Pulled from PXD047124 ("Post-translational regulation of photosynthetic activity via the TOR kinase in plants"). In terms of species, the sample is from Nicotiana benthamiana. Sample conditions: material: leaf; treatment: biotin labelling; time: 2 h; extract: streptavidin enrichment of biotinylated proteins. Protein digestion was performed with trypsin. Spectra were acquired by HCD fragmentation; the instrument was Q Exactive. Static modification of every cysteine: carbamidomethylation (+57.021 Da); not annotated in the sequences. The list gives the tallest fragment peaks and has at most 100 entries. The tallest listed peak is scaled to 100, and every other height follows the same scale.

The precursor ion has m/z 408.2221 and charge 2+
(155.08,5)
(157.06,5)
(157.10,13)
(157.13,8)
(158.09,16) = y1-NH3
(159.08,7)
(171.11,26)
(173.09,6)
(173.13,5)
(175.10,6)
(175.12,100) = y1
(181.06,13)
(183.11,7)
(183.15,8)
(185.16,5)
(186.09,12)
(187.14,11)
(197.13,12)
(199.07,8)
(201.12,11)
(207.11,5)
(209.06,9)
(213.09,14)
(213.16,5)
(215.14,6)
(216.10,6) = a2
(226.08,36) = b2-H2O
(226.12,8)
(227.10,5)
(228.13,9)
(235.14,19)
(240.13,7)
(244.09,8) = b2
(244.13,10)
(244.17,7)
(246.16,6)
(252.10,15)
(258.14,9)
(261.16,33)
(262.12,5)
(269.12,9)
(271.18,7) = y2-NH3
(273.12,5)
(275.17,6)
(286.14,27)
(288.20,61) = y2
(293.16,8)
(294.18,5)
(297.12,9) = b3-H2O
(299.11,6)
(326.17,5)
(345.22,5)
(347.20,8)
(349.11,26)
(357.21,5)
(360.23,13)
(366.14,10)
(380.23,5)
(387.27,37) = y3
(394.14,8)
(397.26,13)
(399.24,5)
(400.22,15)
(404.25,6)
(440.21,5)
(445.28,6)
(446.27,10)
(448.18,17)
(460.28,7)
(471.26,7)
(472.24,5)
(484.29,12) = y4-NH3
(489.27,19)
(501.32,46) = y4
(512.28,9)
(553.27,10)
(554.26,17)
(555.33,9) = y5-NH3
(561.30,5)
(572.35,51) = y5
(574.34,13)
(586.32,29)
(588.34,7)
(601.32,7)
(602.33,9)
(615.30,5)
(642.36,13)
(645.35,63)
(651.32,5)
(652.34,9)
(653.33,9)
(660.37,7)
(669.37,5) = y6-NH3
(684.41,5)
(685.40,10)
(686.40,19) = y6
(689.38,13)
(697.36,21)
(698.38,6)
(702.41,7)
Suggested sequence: ENANVLR (confident)
Mods: none
Elemental formula: C33H58N12O12
Explained intensity: 32%